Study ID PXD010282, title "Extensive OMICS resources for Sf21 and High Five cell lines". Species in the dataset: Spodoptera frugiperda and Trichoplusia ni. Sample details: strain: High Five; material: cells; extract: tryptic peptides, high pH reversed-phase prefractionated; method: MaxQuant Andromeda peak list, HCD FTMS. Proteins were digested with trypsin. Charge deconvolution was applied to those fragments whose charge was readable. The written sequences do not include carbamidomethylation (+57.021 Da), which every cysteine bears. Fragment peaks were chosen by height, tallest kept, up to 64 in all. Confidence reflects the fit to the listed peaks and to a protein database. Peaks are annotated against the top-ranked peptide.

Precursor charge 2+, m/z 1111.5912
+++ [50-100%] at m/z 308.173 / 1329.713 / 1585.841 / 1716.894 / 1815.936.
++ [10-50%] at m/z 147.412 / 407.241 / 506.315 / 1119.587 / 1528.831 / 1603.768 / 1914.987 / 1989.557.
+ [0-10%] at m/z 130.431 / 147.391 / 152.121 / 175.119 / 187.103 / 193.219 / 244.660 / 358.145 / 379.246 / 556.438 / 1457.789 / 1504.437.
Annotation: 175.119 y1, 1119.587 y9, 1329.713 y11, 1457.789 y12, 1528.831 y13, 1585.841 y14, 1716.894 y15, 1815.936 y16, 1914.987 y17, 308.173 b3, 407.241 b4, 506.315 b5, 379.246 a4
Best match: LGHVVMGAQPLSPYQQLVER
ID confidence: 90%
Modifications: none
Calculated monoisotopic mass: 2221.1678 Da
Cleavages seen: 9 of 19
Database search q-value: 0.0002
Measured neutral mass: 2221.168 Da
Order not shown by the fragments: L1-H3, P10-L11, S12-E19